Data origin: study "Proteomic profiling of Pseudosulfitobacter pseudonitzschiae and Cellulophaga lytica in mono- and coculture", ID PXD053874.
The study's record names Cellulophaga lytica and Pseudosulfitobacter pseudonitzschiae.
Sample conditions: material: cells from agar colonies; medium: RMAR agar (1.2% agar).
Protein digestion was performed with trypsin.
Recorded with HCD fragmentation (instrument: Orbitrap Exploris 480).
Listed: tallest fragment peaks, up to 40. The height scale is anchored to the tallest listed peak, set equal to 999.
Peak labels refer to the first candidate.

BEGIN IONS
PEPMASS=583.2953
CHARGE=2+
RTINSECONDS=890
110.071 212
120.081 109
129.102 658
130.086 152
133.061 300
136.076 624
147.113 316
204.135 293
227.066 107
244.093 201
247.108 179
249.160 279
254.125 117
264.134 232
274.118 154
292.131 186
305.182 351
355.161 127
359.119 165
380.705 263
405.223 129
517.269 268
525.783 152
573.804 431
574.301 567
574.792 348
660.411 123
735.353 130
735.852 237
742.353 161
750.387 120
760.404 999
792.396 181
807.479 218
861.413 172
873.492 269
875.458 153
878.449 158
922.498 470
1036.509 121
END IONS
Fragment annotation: 147.113 [y1 +K], 204.135 [y2 +G], 305.182 [y3 +T], 660.411 [y6 +NKI], 807.479 [y7 +F], 922.498 [y8 +D], 525.783 [y9^2 +Q], 244.093 [b2 +DQ], 359.119 [b3 +D], 861.413 [b7], 129.102 [y1-H2O], 130.086 [y1-NH3], 517.269 [y9-NH3^2], 227.066 [b2-NH3], 574.792 [prec-NH3^2], 120.081 [immonium F]
Peptide: DQDFNKITGK
Reliability: 0.99
Formula: C50H80N14O18
Precursor error: -1.2 ppm
Bonds covered: 7 of 9
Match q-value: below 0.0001
Order taken from the database: N5-I7